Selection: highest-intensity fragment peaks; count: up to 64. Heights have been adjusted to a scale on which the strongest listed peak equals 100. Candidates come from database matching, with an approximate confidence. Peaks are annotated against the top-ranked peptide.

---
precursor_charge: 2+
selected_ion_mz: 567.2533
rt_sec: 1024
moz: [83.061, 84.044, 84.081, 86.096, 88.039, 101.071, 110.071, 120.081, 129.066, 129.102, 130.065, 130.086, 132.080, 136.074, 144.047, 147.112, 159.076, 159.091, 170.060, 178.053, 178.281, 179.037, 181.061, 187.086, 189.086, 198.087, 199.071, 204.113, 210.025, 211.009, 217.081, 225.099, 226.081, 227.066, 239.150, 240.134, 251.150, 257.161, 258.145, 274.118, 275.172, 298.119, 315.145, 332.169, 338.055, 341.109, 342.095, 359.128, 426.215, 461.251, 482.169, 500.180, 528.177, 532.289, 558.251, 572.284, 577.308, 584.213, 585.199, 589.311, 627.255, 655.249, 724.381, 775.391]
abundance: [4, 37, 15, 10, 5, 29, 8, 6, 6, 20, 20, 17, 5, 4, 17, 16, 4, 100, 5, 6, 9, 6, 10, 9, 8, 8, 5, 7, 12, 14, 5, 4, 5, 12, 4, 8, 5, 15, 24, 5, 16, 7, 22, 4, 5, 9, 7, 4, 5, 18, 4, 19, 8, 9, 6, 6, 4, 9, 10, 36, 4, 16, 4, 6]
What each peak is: 159.09 = immonium W, 84.04 = immonium Q-17, 589.31 = y5, 101.07 = a1, 258.15 = y2-17, 315.15 = int(WQ), 129.10 = y1-18, 461.25 = y3, 130.09 = y1-17, 275.17 = y2, 655.25 = b6-18, 147.11 = y1, 257.16 = y2-18, 84.08 = immonium K-17, 227.07 = b2-17, 585.20 = b5-17, 532.29 = y4, 341.11 = b3-18, 584.21 = b5-18, 528.18 = b4-17, 342.10 = b3-17, 558.25 = precursor-18(2+), 775.39 = y6, 129.07 = int(GA), 572.28 = y5-17, 88.04 = immonium D, 226.08 = b2-18
Putative IDs:
1. QDDWGAWQK [99%]
PTMs: none
Elemental formula: C51H68N14O16
Calculated monoisotopic mass: 1132.4938 Da
Mass error: -1.5 ppm
Bonds covered: 6 of 8
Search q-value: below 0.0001
Protein match: Alpha-enolase (ENO1, P06733)
Residues: 298-306
Cleavage: one end was not made by the enzyme
Residues whose order the peaks leave open: Q1-D3

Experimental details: The biological material was derived from Homo sapiens. Sample conditions: material: conditioned medium; strain: leader subpopulation. The peptides come from proteins digested with trypsin. The peptide ions were fragmented by HCD; the mass spectrometer was Thermo Orbitrap Fusion Lumos Tribrid.